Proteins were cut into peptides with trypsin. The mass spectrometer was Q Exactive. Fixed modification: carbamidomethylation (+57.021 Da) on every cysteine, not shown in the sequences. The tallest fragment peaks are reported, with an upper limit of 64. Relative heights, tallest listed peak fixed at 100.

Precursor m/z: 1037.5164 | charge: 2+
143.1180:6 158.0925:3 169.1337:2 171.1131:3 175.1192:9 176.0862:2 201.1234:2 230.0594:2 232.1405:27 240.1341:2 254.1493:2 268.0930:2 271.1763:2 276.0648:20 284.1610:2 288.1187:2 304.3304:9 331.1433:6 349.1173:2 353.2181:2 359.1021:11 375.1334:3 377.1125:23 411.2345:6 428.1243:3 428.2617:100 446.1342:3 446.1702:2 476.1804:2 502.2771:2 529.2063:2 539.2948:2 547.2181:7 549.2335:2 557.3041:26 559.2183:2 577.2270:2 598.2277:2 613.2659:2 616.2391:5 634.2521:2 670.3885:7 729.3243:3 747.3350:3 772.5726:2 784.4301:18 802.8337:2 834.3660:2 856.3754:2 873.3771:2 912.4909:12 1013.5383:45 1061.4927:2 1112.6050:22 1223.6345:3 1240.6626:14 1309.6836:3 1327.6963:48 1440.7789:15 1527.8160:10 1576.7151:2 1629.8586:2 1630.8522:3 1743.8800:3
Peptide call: AVCDTSLSQVTQNIEPVGR (almost certain)
Modifications: only the fixed ones; Formula: C85H144N26O32S; Monoisotopic mass: 2073.0161 Da; Error: +1.1 ppm; Share of listed intensity explained: 89%
Ions assigned: 143.1180 a2 | 158.0925 y1-NH3 | 171.1131 b2 | 175.1192 y1 | 201.1234 int. SL | 232.1405 y2 | 254.1493 int. PVG | 276.0648 int. CD | 331.1433 b3 | 359.1021 int. CDT-H2O | 375.1334 int. VCD | 377.1125 int. CDT | 411.2345 y4-NH3 | 428.2617 y4 | 446.1702 b4 | 476.1804 int. VCDT | 529.2063 b5-H2O | 539.2948 y5-H2O | 547.2181 b5 | 557.3041 y5 | 616.2391 b6-H2O | 634.2521 b6 | 670.3885 y6 | 729.3243 b7-H2O | 747.3350 b7 | 784.4301 y7 | 834.3660 b8 | 912.4909 y8 | 1013.5383 y9 | 1061.4927 b10 | 1112.6050 y10 | 1223.6345 y11-NH3 | 1240.6626 y11 | 1309.6836 y12-H2O | 1327.6963 y12 | 1440.7789 y13 | 1527.8160 y14 | 1743.8800 y16